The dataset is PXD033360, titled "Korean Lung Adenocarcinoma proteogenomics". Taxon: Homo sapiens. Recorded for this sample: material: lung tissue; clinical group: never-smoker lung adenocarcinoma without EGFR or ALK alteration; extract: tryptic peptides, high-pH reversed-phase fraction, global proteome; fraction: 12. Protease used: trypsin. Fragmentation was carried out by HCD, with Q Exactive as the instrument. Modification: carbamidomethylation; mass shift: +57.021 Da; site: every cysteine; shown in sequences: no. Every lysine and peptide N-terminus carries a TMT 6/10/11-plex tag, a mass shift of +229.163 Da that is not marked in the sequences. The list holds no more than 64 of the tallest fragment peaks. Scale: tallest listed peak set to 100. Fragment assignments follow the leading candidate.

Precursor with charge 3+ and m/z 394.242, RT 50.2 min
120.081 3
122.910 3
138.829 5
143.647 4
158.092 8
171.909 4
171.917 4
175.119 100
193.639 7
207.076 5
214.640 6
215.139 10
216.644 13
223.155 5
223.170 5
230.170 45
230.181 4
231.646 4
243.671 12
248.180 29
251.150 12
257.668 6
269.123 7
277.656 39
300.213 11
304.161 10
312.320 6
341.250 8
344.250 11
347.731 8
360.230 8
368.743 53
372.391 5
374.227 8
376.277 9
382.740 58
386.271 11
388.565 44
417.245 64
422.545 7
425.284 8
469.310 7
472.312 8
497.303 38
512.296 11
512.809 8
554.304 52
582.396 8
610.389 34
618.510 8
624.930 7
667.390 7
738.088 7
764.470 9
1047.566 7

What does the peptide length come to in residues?
Residues: 7.

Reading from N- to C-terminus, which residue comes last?
Arginine (R)

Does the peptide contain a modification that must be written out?
No modifications to list.

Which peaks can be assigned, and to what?
158.09 = y1-NH3, 175.12 = y1, 193.64 = b1++, 223.16 = internal LH-CO, 230.17 = intact tag, 251.15 = internal LH, 257.67 = b2++, 277.66 = y4++, 304.16 = y2, 374.23 = b4-NH3++, 382.74 = b4++, 386.27 = b1, 388.57 = parent-NH3+++, 417.25 = y3, 497.30 = b2-NH3, 554.30 = y4, 610.39 = b3-NH3, 667.39 = y5, 764.47 = b4

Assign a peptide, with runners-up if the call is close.
#1 RQLHLER (confidence 99%)

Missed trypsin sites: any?
1 altogether: after R1.